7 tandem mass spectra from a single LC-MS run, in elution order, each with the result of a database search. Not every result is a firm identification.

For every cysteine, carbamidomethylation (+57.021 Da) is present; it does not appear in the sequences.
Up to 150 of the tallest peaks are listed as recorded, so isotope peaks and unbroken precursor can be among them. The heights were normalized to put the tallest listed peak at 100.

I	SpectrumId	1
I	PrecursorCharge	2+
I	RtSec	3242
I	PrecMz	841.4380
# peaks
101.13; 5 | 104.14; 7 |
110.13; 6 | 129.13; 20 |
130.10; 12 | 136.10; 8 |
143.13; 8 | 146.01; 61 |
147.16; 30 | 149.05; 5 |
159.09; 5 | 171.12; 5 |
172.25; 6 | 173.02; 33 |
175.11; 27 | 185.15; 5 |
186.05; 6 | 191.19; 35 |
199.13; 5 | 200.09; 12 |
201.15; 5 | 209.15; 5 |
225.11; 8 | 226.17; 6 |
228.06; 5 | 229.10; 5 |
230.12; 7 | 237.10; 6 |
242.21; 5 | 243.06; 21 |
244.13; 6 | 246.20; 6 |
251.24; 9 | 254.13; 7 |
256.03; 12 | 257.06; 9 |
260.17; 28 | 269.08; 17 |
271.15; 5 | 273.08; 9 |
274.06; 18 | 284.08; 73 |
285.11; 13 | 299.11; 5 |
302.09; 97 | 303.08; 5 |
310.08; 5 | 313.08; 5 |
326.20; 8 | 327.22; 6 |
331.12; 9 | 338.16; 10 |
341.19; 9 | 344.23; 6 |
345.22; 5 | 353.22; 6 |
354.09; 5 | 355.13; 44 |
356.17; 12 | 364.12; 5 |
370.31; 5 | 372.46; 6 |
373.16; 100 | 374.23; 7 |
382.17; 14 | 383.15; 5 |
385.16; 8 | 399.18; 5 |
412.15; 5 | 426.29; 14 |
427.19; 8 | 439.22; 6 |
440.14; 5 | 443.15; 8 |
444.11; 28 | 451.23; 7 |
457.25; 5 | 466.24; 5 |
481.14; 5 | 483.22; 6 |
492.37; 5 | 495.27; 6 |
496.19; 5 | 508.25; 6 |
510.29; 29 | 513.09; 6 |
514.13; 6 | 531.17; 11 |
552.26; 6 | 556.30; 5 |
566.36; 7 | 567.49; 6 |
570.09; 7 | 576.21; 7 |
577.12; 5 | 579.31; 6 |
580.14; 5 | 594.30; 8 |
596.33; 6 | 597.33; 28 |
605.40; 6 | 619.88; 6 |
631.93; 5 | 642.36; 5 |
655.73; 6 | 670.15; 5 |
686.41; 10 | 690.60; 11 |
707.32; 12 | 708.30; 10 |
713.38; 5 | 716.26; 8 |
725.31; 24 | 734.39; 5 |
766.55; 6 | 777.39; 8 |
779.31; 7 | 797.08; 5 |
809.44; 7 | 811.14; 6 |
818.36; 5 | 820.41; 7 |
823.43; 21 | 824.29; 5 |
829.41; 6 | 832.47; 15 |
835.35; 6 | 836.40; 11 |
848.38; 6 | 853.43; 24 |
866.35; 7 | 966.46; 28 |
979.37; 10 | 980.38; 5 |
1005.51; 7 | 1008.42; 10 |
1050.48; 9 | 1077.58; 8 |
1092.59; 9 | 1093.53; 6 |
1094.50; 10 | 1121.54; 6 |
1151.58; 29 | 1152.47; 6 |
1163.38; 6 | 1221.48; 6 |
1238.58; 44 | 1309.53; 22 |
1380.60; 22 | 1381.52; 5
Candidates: {"(ac)-MQAASGQLQQSHLLK": "75%"}
What each peak is:
129.13	y1-H2O
146.01	a1
243.06	y2-NH3
260.17	y2
274.06	a2
284.08	b2-H2O
302.09	b2
355.13	b3-H2O or y3-H2O
373.16	y3 or b3
444.11	b4
510.29	y4
513.09	b5-H2O
514.13	b5-NH3
531.17	b5
570.09	b6-H2O
579.31	y5-H2O
597.33	y5
707.32	y6-H2O
716.26	b7
725.31	y6
829.41	b8
832.47	prec-H2O++
836.40	y7-NH3
853.43	y7
966.46	y8
1077.58	y9-NH3
1094.50	y9
1151.58	y10
1152.47	y10 isotope
1238.58	y11
1309.53	b12
1380.60	y13
1381.52	y13 isotope

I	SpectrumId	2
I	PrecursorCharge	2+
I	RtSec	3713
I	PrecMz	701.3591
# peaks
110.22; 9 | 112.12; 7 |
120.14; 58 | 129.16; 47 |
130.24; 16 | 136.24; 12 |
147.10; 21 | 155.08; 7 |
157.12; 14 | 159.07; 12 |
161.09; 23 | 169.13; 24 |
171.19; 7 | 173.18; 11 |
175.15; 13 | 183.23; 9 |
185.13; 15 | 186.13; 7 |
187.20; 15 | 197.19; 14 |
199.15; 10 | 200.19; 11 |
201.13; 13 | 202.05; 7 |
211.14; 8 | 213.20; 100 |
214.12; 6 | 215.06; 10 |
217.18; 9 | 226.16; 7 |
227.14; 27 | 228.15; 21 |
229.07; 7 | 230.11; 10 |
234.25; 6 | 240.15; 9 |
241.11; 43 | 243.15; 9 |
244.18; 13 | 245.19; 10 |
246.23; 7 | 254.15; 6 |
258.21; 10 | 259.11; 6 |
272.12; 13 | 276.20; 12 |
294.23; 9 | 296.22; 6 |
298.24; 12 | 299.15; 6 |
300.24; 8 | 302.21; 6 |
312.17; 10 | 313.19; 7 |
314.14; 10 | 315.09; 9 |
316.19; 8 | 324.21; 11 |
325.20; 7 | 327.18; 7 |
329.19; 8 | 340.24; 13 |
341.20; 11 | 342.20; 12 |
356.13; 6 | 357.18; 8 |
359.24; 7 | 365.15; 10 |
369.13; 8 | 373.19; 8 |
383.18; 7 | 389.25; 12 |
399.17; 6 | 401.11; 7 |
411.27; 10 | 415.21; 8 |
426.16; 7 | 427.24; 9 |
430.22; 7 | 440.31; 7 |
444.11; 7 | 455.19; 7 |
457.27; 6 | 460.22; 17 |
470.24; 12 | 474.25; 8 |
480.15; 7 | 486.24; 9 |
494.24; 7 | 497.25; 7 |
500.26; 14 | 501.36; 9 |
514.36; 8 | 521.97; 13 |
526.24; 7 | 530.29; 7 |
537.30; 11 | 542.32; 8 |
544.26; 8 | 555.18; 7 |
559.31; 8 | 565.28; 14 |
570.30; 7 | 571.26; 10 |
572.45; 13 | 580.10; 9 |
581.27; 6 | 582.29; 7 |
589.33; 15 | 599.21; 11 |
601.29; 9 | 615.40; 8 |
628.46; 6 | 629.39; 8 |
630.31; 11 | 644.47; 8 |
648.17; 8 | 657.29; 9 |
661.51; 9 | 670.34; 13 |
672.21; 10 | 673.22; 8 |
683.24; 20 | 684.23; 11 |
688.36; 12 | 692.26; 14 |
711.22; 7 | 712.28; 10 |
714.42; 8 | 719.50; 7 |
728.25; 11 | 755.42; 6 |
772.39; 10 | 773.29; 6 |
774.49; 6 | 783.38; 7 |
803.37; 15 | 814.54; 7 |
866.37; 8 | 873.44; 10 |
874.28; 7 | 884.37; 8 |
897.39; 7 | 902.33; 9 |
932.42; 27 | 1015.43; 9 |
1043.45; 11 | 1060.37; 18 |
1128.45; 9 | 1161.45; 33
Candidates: {"(+26)-TLTQEDVEALEK": "85%"}
Monoisotopic mass: 1400.7035 Da
What each peak is:
129.16	y1-H2O
147.10	y1
213.20	a2
241.11	b2
276.20	y2
314.14	a3
324.21	b3-H2O
342.20	b3
389.25	y3
460.22	y4
470.24	b4
571.26	a5 or y5-H2O
582.29	b5-NH3
589.33	y5
599.21	b5
670.34	y6-H2O
688.36	y6
692.26	prec-H2O++
714.42	b6
803.37	y7
932.42	y8
1043.45	y9-NH3
1060.37	y9
1161.45	y10

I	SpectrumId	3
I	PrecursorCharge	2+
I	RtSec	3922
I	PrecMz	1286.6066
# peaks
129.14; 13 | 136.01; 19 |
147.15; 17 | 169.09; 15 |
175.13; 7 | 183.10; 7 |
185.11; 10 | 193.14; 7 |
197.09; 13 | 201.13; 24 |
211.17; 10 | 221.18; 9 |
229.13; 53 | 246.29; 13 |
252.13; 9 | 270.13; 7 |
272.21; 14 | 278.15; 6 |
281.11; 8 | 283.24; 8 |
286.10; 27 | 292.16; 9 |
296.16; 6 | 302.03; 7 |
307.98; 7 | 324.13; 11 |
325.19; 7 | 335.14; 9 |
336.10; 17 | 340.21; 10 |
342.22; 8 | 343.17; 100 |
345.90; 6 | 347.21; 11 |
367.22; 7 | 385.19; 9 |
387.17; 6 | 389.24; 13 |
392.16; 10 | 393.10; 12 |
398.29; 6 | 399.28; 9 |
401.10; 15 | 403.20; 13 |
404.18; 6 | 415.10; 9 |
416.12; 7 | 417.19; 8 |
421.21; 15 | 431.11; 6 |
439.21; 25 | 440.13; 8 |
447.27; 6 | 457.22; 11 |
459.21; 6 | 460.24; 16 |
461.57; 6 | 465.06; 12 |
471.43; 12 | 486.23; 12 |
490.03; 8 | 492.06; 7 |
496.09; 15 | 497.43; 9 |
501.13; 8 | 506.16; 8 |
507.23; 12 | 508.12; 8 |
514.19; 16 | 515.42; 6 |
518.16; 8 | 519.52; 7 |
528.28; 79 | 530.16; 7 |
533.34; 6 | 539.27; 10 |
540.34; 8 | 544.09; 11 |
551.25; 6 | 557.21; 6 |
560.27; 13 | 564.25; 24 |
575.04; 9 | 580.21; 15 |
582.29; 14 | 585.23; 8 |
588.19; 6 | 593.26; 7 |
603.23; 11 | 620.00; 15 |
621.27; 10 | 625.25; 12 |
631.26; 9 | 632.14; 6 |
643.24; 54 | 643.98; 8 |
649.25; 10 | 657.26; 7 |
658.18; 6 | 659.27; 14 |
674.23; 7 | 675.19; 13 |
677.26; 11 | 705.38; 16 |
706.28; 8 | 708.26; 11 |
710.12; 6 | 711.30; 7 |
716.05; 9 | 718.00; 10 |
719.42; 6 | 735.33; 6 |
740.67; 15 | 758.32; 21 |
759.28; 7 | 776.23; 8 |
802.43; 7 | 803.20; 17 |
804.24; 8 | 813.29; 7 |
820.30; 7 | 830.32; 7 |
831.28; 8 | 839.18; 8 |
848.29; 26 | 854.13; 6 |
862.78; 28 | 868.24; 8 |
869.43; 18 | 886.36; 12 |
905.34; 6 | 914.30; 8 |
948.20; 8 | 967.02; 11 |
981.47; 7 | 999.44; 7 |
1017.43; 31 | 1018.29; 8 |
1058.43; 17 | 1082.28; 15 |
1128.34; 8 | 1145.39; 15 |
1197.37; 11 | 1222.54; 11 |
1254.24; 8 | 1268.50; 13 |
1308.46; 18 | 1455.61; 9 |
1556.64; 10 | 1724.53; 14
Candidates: {"EVIDGYGNPATFYQMQDN(deam)GKPVK": "99%"}
Monoisotopic mass: 2571.1952 Da
What each peak is:
136.01	imm(Y)
147.15	y1
201.13	a2
229.13	b2
324.13	b3-H2O
342.22	b3
343.17	y3
439.21	b4-H2O
457.22	b4
486.23	a5
496.09	b5-H2O
514.19	b5
528.28	y5
625.25	y6-H2O
643.24	y6
649.25	a6
659.27	b6-H2O
677.26	b6
758.32	y7
759.28	y7 isotope
820.30	a8
830.32	b8-H2O
831.28	b8-NH3
848.29	b8
886.36	y8
1017.43	y9
1018.29	y9 isotope
1058.43	y19++
1145.39	y10
1308.46	y11
1455.61	y12
1556.64	y13

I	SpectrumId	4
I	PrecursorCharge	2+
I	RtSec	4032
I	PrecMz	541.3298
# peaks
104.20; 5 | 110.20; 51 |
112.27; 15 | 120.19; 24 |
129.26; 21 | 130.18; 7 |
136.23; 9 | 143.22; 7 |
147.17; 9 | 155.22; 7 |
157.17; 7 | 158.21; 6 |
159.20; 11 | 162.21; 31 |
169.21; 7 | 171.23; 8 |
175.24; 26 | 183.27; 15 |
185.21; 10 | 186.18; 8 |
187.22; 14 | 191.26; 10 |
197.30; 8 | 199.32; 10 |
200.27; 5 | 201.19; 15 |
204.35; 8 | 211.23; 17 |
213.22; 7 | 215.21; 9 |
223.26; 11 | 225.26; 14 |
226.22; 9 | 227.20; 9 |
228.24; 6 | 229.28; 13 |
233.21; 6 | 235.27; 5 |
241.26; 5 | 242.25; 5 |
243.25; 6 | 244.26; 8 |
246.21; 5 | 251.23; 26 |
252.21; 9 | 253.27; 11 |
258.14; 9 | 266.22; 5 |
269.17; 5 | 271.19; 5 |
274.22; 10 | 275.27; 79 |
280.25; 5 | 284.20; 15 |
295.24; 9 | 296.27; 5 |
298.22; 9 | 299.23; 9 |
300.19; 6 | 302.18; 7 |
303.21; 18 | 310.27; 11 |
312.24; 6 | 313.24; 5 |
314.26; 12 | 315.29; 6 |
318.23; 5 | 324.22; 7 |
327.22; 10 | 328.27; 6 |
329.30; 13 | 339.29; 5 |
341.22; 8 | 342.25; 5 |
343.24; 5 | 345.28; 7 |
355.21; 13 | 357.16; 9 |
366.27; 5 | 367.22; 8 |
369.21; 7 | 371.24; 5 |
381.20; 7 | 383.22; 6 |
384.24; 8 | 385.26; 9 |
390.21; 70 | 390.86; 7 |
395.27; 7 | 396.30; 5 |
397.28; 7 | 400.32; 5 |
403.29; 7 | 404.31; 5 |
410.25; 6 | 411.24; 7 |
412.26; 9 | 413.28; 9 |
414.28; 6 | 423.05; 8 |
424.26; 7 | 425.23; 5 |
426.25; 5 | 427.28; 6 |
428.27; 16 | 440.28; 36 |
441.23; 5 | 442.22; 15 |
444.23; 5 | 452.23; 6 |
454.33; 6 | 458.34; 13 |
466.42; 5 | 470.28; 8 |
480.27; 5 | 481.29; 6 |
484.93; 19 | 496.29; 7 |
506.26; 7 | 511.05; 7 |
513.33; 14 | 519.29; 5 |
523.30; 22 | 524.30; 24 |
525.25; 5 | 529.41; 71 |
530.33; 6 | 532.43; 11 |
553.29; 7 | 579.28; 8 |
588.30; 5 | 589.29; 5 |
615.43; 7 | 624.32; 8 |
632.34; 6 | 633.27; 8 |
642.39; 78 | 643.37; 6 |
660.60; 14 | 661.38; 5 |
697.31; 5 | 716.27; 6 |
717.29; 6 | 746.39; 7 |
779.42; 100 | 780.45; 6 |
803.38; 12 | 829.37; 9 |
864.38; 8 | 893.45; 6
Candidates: {"(+26)-IYHLALVAR": "70%"}
What each peak is:
110.20	imm(H)
112.27	a1
136.23	imm(Y)
175.24	y1
246.21	y2
275.27	a2
303.21	b2
327.22	y3-H2O
345.28	y3
390.21	y7++
412.26	a3
440.28	b3
458.34	y4
529.41	y5
530.33	y5 isotope
532.43	prec-H2O++
553.29	b4
624.32	b5
642.39	y6
643.37	y6 isotope
779.42	y7
780.45	y7 isotope

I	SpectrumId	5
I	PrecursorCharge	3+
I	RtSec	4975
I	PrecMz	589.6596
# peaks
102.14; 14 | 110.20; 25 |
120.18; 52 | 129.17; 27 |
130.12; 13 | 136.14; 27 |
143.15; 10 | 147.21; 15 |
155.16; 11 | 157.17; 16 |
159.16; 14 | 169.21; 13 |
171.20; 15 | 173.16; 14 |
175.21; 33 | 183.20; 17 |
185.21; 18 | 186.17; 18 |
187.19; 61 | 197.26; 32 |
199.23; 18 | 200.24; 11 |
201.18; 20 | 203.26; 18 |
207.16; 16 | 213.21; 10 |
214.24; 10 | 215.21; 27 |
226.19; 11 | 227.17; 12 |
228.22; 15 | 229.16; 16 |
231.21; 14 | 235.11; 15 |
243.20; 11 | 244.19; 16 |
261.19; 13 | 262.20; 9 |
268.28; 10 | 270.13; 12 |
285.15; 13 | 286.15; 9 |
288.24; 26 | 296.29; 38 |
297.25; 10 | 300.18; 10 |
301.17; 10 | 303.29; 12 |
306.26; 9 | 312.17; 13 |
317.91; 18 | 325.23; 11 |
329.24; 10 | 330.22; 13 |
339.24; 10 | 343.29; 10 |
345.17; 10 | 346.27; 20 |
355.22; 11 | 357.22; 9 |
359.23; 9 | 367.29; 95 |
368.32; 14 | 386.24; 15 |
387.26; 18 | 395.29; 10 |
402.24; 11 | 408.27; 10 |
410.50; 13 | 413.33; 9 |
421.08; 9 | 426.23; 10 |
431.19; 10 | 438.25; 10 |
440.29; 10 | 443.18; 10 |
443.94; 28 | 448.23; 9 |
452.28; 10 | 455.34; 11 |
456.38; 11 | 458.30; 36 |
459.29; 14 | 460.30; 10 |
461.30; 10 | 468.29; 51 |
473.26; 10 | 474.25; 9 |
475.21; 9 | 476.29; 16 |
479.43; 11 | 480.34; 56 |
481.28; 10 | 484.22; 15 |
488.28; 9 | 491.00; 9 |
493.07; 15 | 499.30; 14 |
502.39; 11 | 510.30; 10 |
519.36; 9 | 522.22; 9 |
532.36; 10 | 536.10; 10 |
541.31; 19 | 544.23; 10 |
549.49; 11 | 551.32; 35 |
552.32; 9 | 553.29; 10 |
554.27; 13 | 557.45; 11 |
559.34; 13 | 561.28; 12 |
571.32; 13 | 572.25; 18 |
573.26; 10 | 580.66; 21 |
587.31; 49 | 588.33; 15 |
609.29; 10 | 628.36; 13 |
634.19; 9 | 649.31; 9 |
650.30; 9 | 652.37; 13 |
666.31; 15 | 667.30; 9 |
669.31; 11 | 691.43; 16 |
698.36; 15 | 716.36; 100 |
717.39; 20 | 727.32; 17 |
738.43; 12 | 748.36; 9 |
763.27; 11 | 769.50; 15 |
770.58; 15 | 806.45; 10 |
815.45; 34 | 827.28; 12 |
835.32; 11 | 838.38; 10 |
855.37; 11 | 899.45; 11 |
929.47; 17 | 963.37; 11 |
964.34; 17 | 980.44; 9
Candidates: {"(+26)-LGVALATGENVEEAVIR": "90%"}
Monoisotopic mass: 1765.9574 Da
What each peak is:
157.17	y1-H2O
175.21	y1
197.26	b2
288.24	y2
296.29	b3
355.22	b8++
367.29	b4
368.32	b4 isotope
387.26	y3
458.30	y4
459.29	y4 isotope
480.34	b5
481.28	b5 isotope
551.32	b6
552.32	b6 isotope
587.31	y5
588.33	y5 isotope
652.37	b7
716.36	y6
717.39	y6 isotope
815.45	y7
929.47	y8

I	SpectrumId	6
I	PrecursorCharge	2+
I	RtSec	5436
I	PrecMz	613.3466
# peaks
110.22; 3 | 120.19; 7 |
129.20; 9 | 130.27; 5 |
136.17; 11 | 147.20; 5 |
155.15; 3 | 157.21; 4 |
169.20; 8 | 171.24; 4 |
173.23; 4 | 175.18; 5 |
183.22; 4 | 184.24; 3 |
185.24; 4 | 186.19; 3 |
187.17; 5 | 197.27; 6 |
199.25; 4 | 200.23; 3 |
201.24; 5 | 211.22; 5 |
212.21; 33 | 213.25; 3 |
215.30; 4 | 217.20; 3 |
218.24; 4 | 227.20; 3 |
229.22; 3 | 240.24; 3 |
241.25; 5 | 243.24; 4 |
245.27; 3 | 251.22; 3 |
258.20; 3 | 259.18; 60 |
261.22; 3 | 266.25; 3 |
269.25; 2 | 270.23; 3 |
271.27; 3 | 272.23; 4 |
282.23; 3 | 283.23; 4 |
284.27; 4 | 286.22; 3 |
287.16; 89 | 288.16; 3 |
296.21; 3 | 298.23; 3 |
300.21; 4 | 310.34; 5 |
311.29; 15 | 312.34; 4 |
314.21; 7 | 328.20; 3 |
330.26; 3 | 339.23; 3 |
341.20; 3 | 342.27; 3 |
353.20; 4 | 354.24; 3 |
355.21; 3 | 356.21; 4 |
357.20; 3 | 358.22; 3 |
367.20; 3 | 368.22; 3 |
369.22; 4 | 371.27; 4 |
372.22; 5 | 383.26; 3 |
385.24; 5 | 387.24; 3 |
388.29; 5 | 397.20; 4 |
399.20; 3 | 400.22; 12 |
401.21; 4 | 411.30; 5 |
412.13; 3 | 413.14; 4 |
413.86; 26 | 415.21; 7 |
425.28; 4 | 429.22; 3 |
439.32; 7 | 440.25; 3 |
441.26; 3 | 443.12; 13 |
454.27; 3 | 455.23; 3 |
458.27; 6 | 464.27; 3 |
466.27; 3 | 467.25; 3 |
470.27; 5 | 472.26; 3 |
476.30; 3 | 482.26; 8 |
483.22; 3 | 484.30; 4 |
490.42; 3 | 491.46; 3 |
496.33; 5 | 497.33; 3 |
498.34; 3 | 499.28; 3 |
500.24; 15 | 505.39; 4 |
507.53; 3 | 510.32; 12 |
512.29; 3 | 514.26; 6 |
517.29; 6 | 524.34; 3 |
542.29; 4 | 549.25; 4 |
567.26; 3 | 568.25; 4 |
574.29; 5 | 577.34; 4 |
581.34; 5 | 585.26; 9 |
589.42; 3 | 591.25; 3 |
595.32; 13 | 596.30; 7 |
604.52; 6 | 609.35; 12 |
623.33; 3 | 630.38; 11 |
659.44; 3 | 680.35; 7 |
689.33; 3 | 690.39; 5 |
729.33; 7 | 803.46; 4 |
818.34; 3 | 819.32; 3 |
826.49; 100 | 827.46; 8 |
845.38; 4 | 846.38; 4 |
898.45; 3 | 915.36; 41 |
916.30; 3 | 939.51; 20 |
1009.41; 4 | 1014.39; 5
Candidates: {"(+26)-EMLPVLEAVAK": "90%"}
Monoisotopic mass: 1224.6788 Da
What each peak is:
129.20	y1-H2O
147.20	y1
259.18	a2 or y5++
287.16	b2
372.22	a3
388.29	y4
400.22	b3
401.21	b3 isotope
413.86	y8++
499.28	y5-H2O
500.24	y5-NH3
517.29	y5
630.38	y6
826.49	y8
827.46	y8 isotope
939.51	y9

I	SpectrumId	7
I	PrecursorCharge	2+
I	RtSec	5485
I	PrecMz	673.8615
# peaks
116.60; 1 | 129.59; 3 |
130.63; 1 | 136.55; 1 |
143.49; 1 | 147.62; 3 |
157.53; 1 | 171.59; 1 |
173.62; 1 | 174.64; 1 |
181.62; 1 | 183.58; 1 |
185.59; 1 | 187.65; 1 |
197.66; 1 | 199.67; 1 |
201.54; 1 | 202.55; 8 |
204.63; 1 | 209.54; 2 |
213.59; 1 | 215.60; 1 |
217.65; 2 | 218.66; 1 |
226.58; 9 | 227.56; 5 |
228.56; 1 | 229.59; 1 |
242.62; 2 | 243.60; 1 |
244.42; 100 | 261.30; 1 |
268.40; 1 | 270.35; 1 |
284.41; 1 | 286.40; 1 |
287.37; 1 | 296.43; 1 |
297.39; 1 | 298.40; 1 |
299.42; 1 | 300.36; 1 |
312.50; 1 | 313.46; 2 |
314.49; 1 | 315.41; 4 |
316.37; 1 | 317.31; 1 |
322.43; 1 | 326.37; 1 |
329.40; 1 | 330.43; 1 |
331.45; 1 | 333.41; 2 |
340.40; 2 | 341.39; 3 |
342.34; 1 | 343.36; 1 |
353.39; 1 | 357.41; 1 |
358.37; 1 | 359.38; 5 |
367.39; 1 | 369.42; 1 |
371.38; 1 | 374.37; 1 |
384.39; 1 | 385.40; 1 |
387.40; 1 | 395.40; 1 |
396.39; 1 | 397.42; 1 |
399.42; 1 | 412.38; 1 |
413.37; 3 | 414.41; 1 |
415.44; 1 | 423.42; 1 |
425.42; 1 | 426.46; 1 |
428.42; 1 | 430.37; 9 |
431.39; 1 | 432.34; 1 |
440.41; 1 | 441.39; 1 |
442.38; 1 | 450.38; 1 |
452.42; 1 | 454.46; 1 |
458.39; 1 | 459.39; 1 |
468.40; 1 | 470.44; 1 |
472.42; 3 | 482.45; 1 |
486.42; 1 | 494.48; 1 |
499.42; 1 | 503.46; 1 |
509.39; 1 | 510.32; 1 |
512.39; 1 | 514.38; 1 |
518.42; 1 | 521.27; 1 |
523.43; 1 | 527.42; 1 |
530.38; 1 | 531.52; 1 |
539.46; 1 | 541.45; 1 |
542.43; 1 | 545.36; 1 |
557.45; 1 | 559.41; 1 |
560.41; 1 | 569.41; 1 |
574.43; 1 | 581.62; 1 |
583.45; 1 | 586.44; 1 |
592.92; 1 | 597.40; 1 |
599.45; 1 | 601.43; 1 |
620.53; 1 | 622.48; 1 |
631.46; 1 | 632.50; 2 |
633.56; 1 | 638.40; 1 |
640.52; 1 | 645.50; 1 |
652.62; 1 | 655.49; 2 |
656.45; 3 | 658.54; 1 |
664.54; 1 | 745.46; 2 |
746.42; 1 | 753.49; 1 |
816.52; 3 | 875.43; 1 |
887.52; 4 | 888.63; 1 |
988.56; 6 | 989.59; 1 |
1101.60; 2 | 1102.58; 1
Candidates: not identified

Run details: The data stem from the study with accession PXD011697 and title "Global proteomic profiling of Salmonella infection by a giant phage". The specimen is from Salmonella phage SPN3US. Proteins were cut into peptides with trypsin. Mass spectrometer: Orbitrap Fusion Lumos. Fragment m/z values are accurate only to about 0.5.